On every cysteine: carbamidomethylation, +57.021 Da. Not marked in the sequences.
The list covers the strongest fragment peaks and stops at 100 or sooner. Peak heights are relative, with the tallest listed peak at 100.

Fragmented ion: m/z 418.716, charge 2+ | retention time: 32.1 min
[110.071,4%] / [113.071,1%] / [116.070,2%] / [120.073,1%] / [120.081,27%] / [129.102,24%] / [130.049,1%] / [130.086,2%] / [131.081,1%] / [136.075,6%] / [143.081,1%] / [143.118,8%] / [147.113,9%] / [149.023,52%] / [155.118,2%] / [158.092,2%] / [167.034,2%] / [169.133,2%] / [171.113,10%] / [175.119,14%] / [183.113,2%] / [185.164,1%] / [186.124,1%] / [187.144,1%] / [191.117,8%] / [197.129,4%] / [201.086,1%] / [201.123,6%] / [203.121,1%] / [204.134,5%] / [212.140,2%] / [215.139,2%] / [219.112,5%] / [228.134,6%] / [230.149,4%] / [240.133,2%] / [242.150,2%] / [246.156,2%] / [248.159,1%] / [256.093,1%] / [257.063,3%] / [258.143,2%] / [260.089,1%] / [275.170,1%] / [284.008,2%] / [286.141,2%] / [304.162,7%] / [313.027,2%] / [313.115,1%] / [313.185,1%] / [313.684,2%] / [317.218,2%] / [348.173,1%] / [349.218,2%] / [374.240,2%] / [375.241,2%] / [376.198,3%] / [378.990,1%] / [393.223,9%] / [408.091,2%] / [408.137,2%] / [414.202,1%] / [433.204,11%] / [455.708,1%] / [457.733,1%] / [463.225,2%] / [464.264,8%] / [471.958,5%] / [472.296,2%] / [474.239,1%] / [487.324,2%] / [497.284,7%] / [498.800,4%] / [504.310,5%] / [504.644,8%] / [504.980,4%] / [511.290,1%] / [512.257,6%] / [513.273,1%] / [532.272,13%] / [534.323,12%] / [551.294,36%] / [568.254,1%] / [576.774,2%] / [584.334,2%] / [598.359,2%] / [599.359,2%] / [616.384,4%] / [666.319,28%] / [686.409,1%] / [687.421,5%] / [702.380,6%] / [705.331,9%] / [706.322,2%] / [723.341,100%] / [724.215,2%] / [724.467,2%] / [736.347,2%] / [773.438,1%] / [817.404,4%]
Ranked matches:
1) IGN(deam)SAFAR 99%
PTMs: deamidation on N3
Molecular formula: C36H57N11O12
Calculated monoisotopic mass: 835.4188 Da
Bonds covered: 7 of 7
Protein: Vam6/Vps39-like protein (VPS39, Q96JC1)
Species: Homo sapiens
Neutral mass: 835.417 Da
Explained peaks:
120.08	Imm-F
143.12	a_2+
158.09	y_1-NH3+
171.11	b_2+
175.12	y_1+
191.12	int(AF-CO)
219.11	int(AF)
246.16	y_2+
258.14	a_3+
260.09	int(GN(deam)S)
286.14	b_3+
376.20	y_3-NH3+
393.22	y_3+
464.26	y_4+
551.29	y_5+
666.32	y_6+
705.33	y_7-H2O+
706.32	y_7-NH3+
723.34	y_7+

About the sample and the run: The analysed material came from Homo sapiens. The proteins underwent trypsin digestion. The data were collected using HCD fragmentation.